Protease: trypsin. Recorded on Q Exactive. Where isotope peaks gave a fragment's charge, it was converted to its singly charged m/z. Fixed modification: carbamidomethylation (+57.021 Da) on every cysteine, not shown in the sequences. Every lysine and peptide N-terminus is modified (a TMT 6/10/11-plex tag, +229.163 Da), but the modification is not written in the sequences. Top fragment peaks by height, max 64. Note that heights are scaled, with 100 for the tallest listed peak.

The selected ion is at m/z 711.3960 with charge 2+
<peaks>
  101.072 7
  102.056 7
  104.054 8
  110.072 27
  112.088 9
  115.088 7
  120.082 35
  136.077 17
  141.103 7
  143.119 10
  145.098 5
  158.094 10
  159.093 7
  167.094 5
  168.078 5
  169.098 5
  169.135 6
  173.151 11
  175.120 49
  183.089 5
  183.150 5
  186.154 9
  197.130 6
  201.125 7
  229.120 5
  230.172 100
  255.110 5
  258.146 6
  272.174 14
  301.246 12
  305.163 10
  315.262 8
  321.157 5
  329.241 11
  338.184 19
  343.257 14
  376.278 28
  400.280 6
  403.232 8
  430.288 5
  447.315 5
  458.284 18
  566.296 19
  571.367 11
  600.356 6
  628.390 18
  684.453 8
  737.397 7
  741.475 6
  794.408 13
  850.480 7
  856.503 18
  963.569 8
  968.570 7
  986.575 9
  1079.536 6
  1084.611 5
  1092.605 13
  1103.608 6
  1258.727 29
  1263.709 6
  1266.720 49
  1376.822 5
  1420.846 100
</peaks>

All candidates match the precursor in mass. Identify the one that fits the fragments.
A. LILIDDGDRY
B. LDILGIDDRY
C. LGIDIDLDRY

Option C.

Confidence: 99%
Fragment ions: 112.088: immonium R-NH3, 136.077: immonium Y, 230.172: intact tag, 315.262: a1, 321.157: y2-NH3, 338.184: y2, 343.257: b1, 400.280: b2, 566.296: y4, 628.390: b4, 741.475: b5, 794.408: y6, 856.503: b6, 1079.536: y9, 1084.611: b8